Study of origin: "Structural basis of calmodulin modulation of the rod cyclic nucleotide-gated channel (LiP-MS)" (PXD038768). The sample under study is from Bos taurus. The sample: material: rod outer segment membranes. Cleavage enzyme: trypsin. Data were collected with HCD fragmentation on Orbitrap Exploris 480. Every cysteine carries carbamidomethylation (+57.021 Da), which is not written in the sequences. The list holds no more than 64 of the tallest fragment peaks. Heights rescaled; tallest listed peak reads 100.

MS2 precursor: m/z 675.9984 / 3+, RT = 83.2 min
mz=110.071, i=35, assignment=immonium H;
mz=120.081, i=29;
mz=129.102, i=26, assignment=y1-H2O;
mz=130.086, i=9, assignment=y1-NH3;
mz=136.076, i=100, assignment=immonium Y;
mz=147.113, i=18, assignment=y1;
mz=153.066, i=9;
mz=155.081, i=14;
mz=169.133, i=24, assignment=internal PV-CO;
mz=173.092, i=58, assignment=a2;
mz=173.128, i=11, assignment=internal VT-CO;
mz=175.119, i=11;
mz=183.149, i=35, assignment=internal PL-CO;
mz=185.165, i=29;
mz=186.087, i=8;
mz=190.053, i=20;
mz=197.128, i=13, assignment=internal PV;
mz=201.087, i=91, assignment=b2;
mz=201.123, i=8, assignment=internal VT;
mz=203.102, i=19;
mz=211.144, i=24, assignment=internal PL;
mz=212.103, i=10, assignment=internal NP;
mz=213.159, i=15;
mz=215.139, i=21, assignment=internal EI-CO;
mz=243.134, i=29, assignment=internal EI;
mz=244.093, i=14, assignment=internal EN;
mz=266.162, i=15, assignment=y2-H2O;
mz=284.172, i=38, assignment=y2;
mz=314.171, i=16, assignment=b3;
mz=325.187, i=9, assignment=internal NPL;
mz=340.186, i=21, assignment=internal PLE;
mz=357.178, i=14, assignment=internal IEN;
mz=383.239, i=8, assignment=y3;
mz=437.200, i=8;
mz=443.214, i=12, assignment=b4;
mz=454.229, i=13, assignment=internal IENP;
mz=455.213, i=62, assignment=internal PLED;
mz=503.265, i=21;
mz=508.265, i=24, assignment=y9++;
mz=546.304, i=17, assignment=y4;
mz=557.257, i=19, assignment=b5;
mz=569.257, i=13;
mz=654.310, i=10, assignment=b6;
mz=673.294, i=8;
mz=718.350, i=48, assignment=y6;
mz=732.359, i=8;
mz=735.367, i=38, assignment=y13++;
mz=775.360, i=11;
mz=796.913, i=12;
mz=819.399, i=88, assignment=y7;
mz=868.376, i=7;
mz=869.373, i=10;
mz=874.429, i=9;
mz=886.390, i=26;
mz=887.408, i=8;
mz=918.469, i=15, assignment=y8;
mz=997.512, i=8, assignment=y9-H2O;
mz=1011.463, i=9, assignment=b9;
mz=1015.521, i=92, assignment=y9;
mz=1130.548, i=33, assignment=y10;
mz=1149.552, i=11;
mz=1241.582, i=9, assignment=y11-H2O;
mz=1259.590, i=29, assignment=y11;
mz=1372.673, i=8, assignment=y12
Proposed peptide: AEIENPLEDPVTGDYVHK
Probability: 0.99
Next best: none close
Modifications: none | Elemental formula: C89H136N22O32 | Calculated mass: 2024.9691 Da | Precursor error: +2.1 ppm | Intensity explained: 79% | Cleavages seen: 15 of 17 | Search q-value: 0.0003 | Source protein: V-type proton ATPase 116 kDa subunit a 1 (ATP6V0A1, Q29466) | Protein's organism: Bos taurus | Neutral mass: 2024.973 Da